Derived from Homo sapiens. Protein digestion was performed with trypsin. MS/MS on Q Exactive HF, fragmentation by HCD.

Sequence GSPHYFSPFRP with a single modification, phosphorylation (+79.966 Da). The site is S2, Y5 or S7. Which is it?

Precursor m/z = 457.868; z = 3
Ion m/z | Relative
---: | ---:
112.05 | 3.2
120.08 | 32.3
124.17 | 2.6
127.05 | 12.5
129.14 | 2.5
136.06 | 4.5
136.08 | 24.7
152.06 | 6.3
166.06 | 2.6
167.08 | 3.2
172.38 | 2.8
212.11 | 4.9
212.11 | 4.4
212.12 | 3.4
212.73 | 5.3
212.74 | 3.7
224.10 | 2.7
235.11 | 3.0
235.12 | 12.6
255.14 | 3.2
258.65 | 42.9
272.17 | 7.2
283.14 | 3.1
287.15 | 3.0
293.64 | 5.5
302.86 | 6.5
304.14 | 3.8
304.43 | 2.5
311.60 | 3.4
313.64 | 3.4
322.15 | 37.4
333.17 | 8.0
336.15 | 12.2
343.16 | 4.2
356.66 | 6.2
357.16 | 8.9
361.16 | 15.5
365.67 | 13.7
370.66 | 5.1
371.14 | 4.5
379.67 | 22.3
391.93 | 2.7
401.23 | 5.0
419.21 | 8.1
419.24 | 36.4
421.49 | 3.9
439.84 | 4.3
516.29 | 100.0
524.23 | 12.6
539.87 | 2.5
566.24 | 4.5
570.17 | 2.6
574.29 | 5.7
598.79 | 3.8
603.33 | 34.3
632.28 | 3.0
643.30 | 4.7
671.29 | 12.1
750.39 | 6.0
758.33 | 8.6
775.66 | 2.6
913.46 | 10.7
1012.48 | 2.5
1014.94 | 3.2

S2 accounts for y9 2+ at 574.29 and y7 at 913.46, which Y5 cannot do. Looking at y5 at 603.33, y6 at 750.39 and y7 at 913.46, the match is with S2, not with S7. With the modification at S2, the peptide reads GS[Phospho]PHYFSPFRP.

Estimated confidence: 99%
Matched peaks:
| m/z | ion |
|---|---|
| 272.17 | y2 |
| 419.24 | y3 |
| 516.29 | y4 |
| 258.65 | y4 2+ |
| 603.33 | y5 |
| 750.39 | y6 |
| 913.46 | y7 |
| 574.29 | y9 2+ |
| 311.60 | b5 2+ |
| 255.14 | y2-NH3 |
| 401.23 | y3-H2O |
| 127.05 | b2-H3PO4 |
| 224.10 | b3-H3PO4 |
| 361.16 | b4-H3PO4 |
| 524.23 | b5-H3PO4 |
| 671.29 | b6-H3PO4 |
| 336.15 | b6-H3PO4 2+ |
| 758.33 | b7-H3PO4 |
| 379.67 | b7-H3PO4 2+ |
| 235.11 | internal FS |
| 235.12 | internal PH |
| 632.28 | internal PHYFS |
| 120.08 | imm. F |
| 136.08 | imm. Y |